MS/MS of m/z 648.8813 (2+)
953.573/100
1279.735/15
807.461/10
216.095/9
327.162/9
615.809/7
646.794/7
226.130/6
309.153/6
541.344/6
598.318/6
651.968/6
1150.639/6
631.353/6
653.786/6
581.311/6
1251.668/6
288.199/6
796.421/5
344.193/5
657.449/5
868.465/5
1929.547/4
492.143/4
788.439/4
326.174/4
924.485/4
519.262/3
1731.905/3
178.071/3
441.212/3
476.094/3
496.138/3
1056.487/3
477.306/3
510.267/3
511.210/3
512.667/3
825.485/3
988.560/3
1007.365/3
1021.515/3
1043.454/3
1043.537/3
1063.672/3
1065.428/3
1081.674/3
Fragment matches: 657.449 y6, 953.573 y9 +PQA, 477.306 y9++, 1081.674 y10 +K, 541.344 y10++, 216.095 b2 +TN, 344.193 b3 +K, 924.485 b9, 1150.639 b11 +LL, 326.174 b3-H2O, 327.162 b3-NH3, 510.267 b10-H2O++, 581.311 internal PQAVNA
Suggested sequence: TNKPQAVNALLK [0.90]
Mods: none; Elemental formula: C57H101N17O17; Mass error: -6.2 ppm; Intensity explained: 51%; Bond coverage: 5 of 11

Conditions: Source organism: Klebsiella pneumoniae subsp. pneumoniae KP5-1. The proteins were cleaved with trypsin. The mass spectrometer was TripleTOF 5600.